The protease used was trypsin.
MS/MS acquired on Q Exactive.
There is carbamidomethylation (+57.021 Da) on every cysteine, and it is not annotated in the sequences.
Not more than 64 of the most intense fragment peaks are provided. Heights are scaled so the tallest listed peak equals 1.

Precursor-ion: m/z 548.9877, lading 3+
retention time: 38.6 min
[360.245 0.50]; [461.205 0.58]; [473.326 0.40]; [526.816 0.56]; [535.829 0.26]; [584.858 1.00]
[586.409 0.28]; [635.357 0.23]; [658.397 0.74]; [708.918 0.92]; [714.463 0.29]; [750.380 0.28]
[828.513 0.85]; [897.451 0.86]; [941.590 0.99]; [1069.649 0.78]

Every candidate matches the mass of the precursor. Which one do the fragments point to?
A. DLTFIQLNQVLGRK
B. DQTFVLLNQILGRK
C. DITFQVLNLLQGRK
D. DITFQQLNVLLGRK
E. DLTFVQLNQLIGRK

Chosen: E (DLTFVQLNQLIGRK).

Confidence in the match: 0.99
Fragment matches:
473.33: y4
526.82: y9-17^2
584.86: y10^2
586.41: y5
658.40: y11^2
708.92: y12^2
714.46: y6
828.51: y7
941.59: y8
1069.65: y9